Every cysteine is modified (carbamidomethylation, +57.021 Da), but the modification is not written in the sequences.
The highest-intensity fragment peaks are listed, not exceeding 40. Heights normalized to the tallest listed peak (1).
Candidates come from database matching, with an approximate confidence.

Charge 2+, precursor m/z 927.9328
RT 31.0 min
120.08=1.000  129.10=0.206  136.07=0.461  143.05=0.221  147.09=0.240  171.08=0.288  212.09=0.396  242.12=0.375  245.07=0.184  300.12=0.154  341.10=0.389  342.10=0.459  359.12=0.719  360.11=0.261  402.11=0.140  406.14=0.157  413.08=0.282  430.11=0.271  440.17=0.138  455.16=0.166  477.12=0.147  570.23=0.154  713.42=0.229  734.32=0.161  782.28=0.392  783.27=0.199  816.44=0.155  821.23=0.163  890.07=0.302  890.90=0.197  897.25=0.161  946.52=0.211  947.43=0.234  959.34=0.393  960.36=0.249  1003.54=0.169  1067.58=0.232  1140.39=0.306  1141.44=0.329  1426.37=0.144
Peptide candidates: {"GIAYYFNEDPDYIFK": "99%"}
Mods: none | Formula: C90H119N17O26 | Theoretical neutral mass: 1853.8512 Da | Precursor error: -0.1 ppm | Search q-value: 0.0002 | Precursor neutral mass: 1853.851 Da | Residues the ladder does not order: G1-I2, Y4-F6, N7-D9, P10-D11, Y12-F14
Peak annotations:
147.09 → y1
570.23 → y4
782.28 → y6
1140.39 → y9
171.08 → b2
242.12 → b3
129.10 → y1-18
440.17 → y7-18^2
143.05 → a2
120.08 → immonium F
136.07 → immonium Y
783.27 → y6 13C

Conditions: The study's record names Drosophila melanogaster and Homo sapiens. The digestion used trypsin. Run on Orbitrap Fusion. Fragment tolerance: 0.5 m/z.